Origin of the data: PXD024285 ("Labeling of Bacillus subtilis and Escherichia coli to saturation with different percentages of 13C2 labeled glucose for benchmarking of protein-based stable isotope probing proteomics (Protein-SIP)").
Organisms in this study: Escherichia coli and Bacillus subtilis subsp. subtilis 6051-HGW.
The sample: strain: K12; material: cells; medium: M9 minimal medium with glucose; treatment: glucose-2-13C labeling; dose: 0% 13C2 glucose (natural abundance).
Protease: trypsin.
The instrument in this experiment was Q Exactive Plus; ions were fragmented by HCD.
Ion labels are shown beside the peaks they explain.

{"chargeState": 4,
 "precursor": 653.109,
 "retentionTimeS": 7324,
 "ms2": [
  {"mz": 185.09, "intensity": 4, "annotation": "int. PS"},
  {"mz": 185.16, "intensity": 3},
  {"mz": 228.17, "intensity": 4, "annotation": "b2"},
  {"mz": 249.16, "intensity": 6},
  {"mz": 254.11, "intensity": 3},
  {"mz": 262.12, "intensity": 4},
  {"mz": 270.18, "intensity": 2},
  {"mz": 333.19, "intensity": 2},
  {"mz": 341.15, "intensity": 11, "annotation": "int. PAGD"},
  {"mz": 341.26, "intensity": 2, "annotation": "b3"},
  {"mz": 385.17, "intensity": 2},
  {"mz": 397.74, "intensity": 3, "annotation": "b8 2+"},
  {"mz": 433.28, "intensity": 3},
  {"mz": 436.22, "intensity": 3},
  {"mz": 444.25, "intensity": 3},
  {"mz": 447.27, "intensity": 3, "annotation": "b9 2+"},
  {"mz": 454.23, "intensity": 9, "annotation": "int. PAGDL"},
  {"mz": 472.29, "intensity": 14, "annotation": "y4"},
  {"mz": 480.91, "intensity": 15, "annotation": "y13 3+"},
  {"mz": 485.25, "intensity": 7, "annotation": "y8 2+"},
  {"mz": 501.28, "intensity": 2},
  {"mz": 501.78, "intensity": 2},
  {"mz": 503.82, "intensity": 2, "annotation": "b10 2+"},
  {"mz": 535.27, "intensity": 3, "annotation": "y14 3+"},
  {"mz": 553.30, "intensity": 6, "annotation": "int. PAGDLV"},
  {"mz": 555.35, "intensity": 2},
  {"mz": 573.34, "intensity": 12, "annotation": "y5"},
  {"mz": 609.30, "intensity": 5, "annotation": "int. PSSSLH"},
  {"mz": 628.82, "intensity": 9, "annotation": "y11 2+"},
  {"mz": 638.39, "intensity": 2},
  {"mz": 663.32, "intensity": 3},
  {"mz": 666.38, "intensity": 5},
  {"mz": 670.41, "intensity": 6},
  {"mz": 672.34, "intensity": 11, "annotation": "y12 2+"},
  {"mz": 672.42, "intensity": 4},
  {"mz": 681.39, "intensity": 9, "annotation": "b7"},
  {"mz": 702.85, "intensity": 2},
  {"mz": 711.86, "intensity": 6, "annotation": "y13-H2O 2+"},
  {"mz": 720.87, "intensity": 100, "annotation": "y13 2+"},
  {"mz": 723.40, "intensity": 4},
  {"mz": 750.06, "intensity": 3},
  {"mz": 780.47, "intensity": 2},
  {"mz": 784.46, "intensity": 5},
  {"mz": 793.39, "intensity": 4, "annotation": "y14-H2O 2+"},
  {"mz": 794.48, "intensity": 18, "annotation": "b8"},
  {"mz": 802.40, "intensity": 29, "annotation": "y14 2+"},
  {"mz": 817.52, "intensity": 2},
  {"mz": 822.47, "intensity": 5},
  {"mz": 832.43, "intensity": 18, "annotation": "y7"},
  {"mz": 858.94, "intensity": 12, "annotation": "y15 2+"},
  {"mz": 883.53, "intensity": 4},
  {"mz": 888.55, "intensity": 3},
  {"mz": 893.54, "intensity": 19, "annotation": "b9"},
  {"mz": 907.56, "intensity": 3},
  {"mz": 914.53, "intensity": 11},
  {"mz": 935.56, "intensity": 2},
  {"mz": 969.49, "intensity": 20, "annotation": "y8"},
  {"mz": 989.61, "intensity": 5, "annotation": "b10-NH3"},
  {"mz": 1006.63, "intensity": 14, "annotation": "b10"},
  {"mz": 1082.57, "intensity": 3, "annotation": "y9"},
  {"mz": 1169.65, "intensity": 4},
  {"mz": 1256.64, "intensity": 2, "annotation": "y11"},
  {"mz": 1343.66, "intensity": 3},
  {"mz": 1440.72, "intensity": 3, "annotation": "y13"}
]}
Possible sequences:
- VKLPAGDLVLYPSSSLHC(cam)VTPVTR - 99%
PTMs: carbamidomethylation on C18
Chemical formula: C117H193N31O34S
Monoisotopic mass: 2608.4047 Da
Intensity explained: 77%
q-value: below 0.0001
Protein match: PKHD-type hydroxylase YbiX (ybiX, Q8X7W8)
Position in protein: 142-165
Species: Escherichia coli